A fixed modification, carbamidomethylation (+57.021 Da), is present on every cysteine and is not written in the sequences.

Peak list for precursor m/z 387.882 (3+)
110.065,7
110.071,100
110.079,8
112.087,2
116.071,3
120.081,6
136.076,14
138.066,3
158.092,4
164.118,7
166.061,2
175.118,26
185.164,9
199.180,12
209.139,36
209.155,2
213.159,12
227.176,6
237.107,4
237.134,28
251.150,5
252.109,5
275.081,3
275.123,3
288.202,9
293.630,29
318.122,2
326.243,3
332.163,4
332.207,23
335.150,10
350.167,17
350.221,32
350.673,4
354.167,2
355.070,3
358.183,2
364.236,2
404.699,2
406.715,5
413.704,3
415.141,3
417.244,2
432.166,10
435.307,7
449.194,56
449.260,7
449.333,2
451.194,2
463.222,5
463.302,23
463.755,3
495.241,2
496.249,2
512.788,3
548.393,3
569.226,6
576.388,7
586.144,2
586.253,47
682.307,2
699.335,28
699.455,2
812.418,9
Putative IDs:
1. HVLILHNCR, probability 99%
Modifications: only the fixed ones | Elemental formula: C50H84N18O12S | Calculated monoisotopic mass: 1160.6237 Da | Share of listed intensity explained: 84% | Bonds covered: 8 of 8 | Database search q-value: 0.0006 | Protein: Titin (Ttn, A2ASS6) | Organism: Mus musculus | Precursor neutral mass: 1160.624 Da | Order taken from the database: none
Peak annotations: 110.071 immonium H | 449.194 y3 | 586.253 y4 | 209.139 a2 | 350.221 b3 | 293.630 y4(2+) | 699.335 y5 | 237.134 b2 | 175.118 y1 | 463.302 b4 | 332.207 b3-H2O | 350.167 y5(2+) | 199.180 internal-LI-CO | 213.159 internal-VL | 335.150 y2 | 432.166 y3-NH3 | 812.418 y6 | 185.164 internal-VL-CO | 576.388 b5 | 435.307 a4 | 110.065 b2-H2O(2+) | 227.176 internal-LI | 569.226 y4-NH3 | 251.150 internal-LH | 406.715 y6(2+) | 252.109 internal-HN | 158.092 y1-NH3 | 275.081 internal-NC | 326.243 internal-VLI | 548.393 a5 | 512.788 y8(2+) | 682.307 y5-NH3 | 364.236 internal-ILH | 318.122 y2-NH3 | 112.087 immonium R-NH3

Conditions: In terms of species, the sample is from Mus musculus. The sample: material: tibialis anterior muscle (pooled); extract: diGly (K-ε-GG) ubiquitin remnant peptide enrichment. Protease: trypsin. Recorded with HCD fragmentation (instrument: Orbitrap Fusion Lumos).